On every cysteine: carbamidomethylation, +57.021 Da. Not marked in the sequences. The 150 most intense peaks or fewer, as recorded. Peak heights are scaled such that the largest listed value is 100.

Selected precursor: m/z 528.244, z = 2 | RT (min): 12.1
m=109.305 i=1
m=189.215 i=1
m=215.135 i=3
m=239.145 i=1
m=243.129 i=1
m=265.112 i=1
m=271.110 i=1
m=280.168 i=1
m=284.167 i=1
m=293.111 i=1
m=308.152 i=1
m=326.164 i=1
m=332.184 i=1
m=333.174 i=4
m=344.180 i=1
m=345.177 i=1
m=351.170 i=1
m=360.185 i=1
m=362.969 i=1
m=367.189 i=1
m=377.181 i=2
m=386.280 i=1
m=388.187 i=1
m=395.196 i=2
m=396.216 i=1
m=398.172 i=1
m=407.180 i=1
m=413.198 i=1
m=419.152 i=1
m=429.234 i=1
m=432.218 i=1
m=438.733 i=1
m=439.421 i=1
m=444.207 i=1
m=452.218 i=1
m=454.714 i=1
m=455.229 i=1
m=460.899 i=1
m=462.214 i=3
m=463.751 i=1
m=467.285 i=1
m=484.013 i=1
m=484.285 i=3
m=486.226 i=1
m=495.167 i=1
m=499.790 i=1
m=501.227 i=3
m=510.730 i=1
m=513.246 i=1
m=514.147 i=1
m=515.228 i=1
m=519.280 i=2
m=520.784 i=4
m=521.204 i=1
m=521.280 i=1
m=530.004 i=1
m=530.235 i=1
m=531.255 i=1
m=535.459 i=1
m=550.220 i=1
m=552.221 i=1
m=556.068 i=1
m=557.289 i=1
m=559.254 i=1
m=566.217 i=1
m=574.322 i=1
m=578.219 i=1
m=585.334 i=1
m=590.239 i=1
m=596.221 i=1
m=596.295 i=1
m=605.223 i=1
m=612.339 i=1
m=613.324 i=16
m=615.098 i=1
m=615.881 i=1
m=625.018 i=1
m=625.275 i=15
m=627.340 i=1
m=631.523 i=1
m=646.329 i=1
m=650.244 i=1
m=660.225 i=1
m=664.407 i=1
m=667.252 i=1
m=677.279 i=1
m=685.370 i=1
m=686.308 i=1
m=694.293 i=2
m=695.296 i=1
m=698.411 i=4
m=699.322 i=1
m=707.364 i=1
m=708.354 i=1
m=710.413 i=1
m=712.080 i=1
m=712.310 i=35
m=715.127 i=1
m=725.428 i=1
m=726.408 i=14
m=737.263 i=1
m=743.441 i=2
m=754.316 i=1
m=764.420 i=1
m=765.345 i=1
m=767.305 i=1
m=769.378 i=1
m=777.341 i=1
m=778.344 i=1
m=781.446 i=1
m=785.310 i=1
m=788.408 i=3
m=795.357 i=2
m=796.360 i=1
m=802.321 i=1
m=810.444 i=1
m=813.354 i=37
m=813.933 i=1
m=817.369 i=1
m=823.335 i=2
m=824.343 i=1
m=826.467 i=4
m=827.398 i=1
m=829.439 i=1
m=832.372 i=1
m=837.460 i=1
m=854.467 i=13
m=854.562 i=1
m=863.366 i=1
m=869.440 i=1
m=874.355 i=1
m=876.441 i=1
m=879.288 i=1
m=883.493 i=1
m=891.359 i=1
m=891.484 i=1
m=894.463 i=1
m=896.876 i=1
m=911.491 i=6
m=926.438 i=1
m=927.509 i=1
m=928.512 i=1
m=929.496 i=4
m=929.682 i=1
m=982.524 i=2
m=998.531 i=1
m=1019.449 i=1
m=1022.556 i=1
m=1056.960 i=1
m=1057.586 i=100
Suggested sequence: ELTSYEDAK
Chance of being right: 99%
Elemental formula: C45H70N10O19 | Matched intensity: 30% | Cleavages seen: 6 of 8 | Taxon: Periconia digitata
Fragment ions: {"215.14": "a2", "243.13": "b2", "326.16": "b3-H2O", "333.17": "y3", "344.18": "b3", "398.17": "y7-H2O++", "407.18": "y7++", "413.20": "b4-H2O", "444.21": "y4-H2O", "454.71": "y8-H2O++", "462.21": "y4", "495.17": "int(SYED)", "625.28": "y5", "694.29": "y6-H2O", "695.30": "y6-H2O isotope", "712.31": "y6", "813.35": "y7", "891.36": "b8-H2O", "926.44": "y8"}

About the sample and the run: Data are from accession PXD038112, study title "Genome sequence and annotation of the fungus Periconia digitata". Species: Periconia digitata. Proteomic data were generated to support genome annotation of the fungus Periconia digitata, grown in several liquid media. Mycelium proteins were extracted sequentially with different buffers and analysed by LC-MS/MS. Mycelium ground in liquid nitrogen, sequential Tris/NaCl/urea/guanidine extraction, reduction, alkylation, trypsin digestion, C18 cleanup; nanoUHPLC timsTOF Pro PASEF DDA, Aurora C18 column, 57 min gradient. Sample details: strain: Y3 (CNCM I-4278); material: mycelium. Digestion: trypsin. Mass spectrometer used: timsTOF Pro.